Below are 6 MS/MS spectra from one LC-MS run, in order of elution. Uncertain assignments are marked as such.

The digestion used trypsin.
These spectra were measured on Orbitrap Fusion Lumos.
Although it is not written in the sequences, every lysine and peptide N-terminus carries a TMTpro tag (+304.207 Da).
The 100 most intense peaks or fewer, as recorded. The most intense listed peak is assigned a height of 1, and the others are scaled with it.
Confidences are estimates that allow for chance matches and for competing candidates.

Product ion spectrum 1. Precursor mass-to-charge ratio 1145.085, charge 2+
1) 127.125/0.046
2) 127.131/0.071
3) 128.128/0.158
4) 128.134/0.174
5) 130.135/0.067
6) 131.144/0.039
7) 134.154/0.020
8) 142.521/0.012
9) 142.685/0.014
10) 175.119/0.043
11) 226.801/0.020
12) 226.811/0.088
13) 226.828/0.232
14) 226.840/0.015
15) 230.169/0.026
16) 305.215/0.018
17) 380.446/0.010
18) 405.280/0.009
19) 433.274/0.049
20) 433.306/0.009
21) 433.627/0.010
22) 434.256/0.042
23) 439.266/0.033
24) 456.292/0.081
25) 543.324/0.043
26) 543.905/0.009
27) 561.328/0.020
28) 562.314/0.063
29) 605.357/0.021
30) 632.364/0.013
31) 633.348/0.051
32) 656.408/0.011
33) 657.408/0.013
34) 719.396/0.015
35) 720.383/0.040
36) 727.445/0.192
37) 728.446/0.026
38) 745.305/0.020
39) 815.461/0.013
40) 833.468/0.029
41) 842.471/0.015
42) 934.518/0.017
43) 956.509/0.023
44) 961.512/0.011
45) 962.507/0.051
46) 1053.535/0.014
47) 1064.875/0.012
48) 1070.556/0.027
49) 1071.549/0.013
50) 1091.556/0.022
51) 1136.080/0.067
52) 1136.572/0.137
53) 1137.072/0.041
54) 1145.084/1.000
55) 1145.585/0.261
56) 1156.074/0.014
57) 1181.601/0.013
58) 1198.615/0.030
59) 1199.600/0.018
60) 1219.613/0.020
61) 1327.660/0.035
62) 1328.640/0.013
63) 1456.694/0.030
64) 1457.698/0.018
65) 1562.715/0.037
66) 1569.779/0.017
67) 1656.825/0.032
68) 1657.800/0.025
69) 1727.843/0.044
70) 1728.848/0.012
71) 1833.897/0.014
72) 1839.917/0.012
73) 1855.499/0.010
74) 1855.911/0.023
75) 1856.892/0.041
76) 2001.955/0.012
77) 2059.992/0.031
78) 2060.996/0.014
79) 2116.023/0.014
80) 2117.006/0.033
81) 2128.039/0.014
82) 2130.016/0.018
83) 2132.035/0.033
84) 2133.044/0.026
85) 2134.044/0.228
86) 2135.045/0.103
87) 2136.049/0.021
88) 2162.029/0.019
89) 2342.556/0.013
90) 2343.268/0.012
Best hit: Q(+0.98)QASLEEQNNDALSPAIR
Match confidence: likely
Also possible: QQ(+0.98)ASLEEQNNDALSPAIR, long shot
Peak annotations for the leading candidate: 127.125 [reporter]; 127.131 [reporter]; 128.128 [reporter]; 128.134 [reporter]; 130.135 [reporter]; 131.144 [reporter]; 134.154 [reporter]; 175.119 [y1]; 305.215 [cleaved tag]; 434.256 [b1]; 439.266 [y4-17]; 456.292 [y4]; 543.324 [y5]; 562.314 [b2]; 605.357 [a3]; 633.348 [b3]; 656.408 [y6]; 720.383 [b4]; 727.445 [y7]; 728.446 [y7+i]; 815.461 [b5-18]; 833.468 [b5]; 842.471 [y8]; 934.518 [a6]; 956.509 [y9]; 962.507 [b6]; 1053.535 [y10-17]; 1070.556 [y10]; 1091.556 [b7]; 1136.080 [precursor-18(2+)]; 1136.572 [precursor-17(2+)]; 1137.072 [precursor-17(2+)+i]; 1145.084 [precursor(2+)]; 1145.585 [precursor(2+)+i]; 1198.615 [y11]; 1219.613 [b8]; 1327.660 [y12]; 1456.694 [y13]; 1457.698 [y13+i]; 1562.715 [b11]; 1569.779 [y14]; 1656.825 [y15]; 1727.843 [y16]; 1728.848 [y16+i]; 1855.911 [y17]; 2001.955 [b16]

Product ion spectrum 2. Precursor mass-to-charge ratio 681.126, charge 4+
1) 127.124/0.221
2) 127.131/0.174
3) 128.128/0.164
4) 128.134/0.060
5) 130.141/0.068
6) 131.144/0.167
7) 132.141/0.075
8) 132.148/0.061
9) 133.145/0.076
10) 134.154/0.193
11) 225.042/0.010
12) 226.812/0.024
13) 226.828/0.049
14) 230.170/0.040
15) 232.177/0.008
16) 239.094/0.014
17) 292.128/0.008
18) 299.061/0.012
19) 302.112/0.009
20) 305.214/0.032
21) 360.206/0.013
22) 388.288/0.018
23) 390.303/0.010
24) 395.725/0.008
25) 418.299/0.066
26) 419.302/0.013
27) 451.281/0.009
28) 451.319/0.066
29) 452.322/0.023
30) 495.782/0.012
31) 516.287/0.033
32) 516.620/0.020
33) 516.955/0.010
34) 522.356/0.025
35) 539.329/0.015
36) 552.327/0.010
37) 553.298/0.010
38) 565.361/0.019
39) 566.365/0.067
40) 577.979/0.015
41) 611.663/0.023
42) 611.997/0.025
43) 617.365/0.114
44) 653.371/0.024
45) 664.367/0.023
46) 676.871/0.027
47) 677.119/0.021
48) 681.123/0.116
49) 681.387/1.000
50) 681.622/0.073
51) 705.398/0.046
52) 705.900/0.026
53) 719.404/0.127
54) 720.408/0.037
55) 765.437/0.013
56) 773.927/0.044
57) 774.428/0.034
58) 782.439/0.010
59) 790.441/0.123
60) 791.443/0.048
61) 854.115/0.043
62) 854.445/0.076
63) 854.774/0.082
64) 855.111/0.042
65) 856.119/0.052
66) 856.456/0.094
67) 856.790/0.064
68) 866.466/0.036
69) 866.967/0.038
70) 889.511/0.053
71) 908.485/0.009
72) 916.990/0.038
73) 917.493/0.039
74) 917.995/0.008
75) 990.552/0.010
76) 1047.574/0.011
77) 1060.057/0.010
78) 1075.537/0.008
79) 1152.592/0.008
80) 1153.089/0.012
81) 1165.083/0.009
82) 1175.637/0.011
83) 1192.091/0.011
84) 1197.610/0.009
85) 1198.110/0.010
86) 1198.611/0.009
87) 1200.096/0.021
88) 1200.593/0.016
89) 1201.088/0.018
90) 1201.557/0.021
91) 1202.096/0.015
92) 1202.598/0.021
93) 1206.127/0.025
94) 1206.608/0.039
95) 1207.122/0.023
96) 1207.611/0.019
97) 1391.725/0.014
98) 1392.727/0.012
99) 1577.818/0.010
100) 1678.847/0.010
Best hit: LWDAVTGQHD(-18.01)KDDQAK
Match confidence: toss-up
Also possible: LWDAVTGQHDKD(-18.01)DQAK, toss-up
Peak annotations for the leading candidate: 127.124 [reporter]; 127.131 [reporter]; 128.128 [reporter]; 128.134 [reporter]; 130.141 [reporter]; 131.144 [reporter]; 132.141 [reporter]; 132.148 [reporter]; 133.145 [reporter]; 134.154 [reporter]; 302.112 [int. WD]; 305.214 [cleaved tag]; 390.303 [a1]; 418.299 [b1]; 419.302 [b1+i]; 451.319 [y1]; 452.322 [y1+i]; 516.287 [y8(3+)]; 516.620 [y8(3+)+i]; 516.955 [y8(3+)+2i]; 522.356 [y2]; 577.979 [y10(3+)]; 611.663 [y11(3+)]; 611.997 [y11(3+)+i]; 676.871 [precursor-17(4+)]; 677.119 [precursor-17(4+)+i]; 681.123 [precursor(4+)]; 705.398 [y7(2+)]; 705.900 [y7(2+)+i]; 719.404 [b3]; 720.408 [b3+i]; 765.437 [y4]; 773.927 [y8(2+)]; 774.428 [y8(2+)+i]; 790.441 [b4]; 791.443 [b4+i]; 866.466 [y10(2+)]; 866.967 [y10(2+)+i]; 889.511 [b5]; 908.485 [y11-17(2+)]; 916.990 [y11(2+)]; 917.493 [y11(2+)+i]; 917.995 [y11(2+)+2i]; 990.552 [b6]; 1047.574 [b7]; 1152.592 [y15(2+)]; 1153.089 [y15(2+)+i]; 1175.637 [b8]

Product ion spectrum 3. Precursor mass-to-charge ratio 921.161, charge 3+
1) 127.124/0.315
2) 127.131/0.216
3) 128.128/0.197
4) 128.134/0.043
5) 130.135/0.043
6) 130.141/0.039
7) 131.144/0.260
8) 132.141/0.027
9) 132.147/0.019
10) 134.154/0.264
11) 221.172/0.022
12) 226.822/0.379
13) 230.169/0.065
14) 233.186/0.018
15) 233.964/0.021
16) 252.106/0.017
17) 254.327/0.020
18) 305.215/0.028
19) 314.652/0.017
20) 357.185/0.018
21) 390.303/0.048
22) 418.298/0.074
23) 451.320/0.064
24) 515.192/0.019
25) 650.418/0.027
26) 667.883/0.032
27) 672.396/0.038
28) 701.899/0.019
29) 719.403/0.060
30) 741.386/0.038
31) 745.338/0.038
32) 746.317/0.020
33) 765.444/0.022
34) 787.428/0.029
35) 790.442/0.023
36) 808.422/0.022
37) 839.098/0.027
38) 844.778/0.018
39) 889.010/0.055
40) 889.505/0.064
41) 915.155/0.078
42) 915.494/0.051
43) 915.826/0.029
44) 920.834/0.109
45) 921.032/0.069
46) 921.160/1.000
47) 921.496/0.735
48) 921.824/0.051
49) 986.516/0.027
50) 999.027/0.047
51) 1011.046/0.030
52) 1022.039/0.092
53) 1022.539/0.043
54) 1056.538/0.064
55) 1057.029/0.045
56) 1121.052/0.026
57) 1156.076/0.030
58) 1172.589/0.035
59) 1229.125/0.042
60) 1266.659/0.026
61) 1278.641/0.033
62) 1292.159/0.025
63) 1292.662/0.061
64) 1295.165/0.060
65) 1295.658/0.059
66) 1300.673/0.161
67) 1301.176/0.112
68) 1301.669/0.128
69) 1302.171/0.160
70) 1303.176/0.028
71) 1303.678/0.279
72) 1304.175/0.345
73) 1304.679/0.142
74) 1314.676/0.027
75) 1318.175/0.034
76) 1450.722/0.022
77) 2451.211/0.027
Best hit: LWDAVTGQHDKDDQAK, carrying a sodium ion in place of a proton (+21.982 Da) at an undetermined site
Match confidence: toss-up
Peak annotations: 127.124 [reporter]; 127.131 [reporter]; 128.128 [reporter]; 128.134 [reporter]; 130.135 [reporter]; 130.141 [reporter]; 131.144 [reporter]; 132.141 [reporter]; 132.147 [reporter]; 134.154 [reporter]; 305.215 [cleaved tag]; 390.303 [a1]; 418.298 [b1]; 451.320 [y1]; 650.418 [y3]; 667.883 [y6(2+)]; 719.403 [b3]; 765.444 [y4]; 790.442 [b4]; 915.155 [precursor-18(3+)]; 915.494 [precursor-18(3+)+i]; 915.826 [precursor-18(3+)+2i]; 921.160 [precursor(3+)]; 921.496 [precursor(3+)+i]; 921.824 [precursor(3+)+2i]; 986.516 [y12(2+)]; 999.027 [b12(2+)]; 1022.039 [y13(2+)]; 1022.539 [y13(2+)+i]; 1056.538 [b13(2+)]; 1156.076 [b15(2+)]; 1172.589 [y15(2+)]

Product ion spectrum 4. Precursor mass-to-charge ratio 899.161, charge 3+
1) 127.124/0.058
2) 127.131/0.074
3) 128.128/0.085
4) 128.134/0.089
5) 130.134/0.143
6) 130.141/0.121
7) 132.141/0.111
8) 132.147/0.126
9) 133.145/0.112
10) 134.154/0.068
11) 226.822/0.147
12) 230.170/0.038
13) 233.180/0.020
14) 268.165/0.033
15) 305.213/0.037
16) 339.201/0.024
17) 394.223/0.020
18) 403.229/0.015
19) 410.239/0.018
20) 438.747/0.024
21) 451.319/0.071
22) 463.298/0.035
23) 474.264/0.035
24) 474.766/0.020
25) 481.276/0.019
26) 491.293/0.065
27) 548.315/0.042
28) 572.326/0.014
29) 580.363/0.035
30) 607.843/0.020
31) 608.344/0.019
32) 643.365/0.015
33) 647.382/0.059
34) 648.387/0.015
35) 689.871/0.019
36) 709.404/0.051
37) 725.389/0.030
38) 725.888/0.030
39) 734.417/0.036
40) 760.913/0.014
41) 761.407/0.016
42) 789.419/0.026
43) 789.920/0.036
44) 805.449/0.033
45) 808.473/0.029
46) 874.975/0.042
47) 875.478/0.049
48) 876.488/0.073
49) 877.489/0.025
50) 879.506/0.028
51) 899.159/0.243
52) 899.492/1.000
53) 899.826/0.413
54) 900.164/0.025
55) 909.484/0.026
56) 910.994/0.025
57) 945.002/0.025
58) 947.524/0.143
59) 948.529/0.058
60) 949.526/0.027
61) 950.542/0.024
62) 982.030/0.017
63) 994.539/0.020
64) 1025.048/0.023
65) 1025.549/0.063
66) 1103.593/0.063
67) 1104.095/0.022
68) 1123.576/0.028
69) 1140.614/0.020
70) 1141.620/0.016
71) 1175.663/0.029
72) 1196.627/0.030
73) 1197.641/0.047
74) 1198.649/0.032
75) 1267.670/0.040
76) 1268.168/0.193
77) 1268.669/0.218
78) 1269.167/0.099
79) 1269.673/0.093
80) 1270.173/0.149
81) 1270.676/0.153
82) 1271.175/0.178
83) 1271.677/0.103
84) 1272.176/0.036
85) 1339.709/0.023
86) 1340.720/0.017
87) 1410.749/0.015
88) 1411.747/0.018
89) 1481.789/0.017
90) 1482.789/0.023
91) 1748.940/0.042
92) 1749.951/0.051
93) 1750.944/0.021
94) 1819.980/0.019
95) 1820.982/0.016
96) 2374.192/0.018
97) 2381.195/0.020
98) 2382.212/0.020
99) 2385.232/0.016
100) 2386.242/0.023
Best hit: no confident match

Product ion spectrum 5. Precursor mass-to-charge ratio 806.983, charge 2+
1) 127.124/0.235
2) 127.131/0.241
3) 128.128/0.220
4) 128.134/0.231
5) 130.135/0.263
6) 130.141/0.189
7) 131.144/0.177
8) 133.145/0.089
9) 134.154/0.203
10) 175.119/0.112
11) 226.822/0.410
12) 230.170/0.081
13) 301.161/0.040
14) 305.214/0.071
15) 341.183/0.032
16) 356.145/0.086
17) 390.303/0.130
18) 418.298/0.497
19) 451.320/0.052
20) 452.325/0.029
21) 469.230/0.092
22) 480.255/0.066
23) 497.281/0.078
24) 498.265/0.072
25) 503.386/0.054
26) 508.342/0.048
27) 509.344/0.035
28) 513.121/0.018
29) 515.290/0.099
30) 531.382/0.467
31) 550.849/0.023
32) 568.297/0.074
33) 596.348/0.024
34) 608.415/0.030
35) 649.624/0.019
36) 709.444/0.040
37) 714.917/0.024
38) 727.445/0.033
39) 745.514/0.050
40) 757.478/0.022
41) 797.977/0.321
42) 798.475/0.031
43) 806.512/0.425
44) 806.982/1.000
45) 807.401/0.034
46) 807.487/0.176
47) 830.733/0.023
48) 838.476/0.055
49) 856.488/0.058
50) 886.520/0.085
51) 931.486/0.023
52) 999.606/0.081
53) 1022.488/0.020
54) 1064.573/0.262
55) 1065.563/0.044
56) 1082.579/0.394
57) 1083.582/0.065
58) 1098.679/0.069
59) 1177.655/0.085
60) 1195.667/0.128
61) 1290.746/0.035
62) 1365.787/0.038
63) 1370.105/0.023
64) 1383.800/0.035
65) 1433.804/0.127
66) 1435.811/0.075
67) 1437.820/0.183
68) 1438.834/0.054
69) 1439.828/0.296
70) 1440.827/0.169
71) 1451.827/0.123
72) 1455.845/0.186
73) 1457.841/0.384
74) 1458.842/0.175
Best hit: LIPEELVP(+15.99)VQR
Match confidence: likely
Peak annotations: 127.124 [reporter]; 127.131 [reporter]; 128.128 [reporter]; 128.134 [reporter]; 130.135 [reporter]; 130.141 [reporter]; 131.144 [reporter]; 133.145 [reporter]; 134.154 [reporter]; 175.119 [y1]; 305.214 [cleaved tag]; 341.183 [int. P(+15.99)VQ]; 356.145 [int. PEE]; 390.303 [a1]; 418.298 [b1]; 469.230 [int. IPEE]; 497.281 [y4-18]; 498.265 [y4-17]; 503.386 [a2]; 515.290 [y4]; 531.382 [b2]; 568.297 [int. PEELV]; 727.445 [y6]; 757.478 [b4]; 797.977 [precursor-18(2+)]; 798.475 [precursor-18(2+)+i]; 806.982 [precursor(2+)]; 807.487 [precursor(2+)+i]; 838.476 [y7-18]; 856.488 [y7]; 886.520 [b5]; 999.606 [b6]; 1064.573 [y9-18]; 1065.563 [y9-17]; 1082.579 [y9]; 1083.582 [y9+i]; 1098.679 [b7]; 1177.655 [y10-18]; 1195.667 [y10]

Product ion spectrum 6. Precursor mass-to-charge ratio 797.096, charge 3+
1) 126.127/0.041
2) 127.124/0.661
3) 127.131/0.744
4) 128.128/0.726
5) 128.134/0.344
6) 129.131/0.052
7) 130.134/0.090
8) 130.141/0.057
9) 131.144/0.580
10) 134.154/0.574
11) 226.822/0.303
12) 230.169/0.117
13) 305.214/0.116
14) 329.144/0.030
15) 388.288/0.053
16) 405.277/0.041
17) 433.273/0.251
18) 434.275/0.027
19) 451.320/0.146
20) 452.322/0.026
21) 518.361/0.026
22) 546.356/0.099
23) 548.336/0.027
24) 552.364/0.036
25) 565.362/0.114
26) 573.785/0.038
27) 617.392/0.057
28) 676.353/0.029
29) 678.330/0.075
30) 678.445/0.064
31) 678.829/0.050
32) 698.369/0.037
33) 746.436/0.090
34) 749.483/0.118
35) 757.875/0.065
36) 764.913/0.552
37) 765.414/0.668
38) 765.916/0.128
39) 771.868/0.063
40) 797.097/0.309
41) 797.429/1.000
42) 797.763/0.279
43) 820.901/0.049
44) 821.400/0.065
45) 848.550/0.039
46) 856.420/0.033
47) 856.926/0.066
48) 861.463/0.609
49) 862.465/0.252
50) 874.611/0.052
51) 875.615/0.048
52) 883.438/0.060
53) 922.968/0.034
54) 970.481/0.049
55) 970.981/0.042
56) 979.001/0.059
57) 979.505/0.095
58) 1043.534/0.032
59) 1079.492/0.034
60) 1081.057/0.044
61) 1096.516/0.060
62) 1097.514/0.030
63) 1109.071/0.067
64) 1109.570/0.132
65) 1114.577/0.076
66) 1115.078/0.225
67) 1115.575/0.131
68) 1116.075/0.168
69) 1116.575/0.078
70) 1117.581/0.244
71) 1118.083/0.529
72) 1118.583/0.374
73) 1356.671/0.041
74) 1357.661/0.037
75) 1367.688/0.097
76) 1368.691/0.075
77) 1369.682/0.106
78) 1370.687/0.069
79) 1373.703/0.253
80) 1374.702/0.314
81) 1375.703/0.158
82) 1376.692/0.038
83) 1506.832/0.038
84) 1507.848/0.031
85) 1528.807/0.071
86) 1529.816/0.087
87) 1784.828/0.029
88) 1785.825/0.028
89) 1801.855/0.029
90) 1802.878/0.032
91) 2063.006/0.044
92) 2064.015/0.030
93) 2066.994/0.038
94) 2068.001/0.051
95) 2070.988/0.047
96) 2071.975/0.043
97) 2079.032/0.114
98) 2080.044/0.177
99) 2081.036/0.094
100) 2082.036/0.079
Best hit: unidentified